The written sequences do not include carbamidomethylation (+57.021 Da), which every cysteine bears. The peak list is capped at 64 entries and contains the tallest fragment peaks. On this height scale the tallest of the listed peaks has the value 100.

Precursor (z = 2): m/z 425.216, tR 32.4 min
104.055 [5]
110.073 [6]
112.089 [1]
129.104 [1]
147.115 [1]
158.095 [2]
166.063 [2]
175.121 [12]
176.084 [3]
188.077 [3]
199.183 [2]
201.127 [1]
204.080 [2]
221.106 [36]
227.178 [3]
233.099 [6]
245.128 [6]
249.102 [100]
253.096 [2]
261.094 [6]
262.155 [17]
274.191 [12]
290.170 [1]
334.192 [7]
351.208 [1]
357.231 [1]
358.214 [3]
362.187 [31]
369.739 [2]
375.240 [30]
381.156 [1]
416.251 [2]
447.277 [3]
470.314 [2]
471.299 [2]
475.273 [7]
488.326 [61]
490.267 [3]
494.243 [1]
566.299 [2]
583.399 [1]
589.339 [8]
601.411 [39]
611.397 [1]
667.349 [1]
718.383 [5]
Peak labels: 175.121: y1 | 274.191: y2 | 490.267: y4 | 589.339: y5 | 718.383: y6 | 261.094: b2 | 158.095: y1-NH3 | 233.099: a2 | 104.055: M immonium | 112.089: R-NH3 immonium
Leading candidate: MEVTDVR, 50%; or MEVDTVR, 40%
Observed mass: 848.417 Da

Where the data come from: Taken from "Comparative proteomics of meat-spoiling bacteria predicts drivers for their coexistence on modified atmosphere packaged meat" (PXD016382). Experimental condition: material: bacterial cells; medium: meat simulation medium; time: exponential growth phase. The protease used was trypsin. Spectra were recorded on Q Exactive HF-X using HCD fragmentation.